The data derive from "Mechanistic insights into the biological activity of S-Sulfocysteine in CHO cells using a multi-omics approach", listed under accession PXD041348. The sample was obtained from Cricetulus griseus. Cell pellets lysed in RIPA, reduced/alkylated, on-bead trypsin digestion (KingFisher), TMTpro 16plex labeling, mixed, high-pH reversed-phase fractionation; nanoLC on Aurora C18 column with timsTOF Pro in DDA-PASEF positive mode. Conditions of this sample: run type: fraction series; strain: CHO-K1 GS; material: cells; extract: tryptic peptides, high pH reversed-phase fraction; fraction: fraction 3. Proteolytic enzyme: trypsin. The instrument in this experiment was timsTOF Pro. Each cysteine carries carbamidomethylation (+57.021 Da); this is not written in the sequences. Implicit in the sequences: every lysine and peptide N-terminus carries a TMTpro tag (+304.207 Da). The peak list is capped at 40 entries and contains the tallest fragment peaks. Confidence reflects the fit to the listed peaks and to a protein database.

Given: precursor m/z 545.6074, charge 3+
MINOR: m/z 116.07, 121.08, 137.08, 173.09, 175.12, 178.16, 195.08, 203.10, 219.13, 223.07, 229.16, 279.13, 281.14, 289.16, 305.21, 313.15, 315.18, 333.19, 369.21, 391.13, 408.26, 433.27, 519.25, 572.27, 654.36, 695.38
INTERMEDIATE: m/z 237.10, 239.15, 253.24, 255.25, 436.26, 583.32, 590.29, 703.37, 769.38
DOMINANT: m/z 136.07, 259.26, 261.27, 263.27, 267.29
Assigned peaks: 136.07 imm Y, 769.38 b4, 590.29 y5, 436.26 b1, 583.32 b2, 703.37 y6, 175.12 y1, 519.25 y4, 137.08 imm Y M+1, 289.16 y2, 572.27 y5-H2O, 654.36 b3, 408.26 a1, 305.21 whole tag
Leading candidate: MFADYLATENR - 99%
Molecular formula: C66[13C]7H112N16[15N]2O22S; Theoretical neutral mass: 1633.8095 Da; Bond coverage: 9 of 10; Precursor neutral mass: 1633.800 Da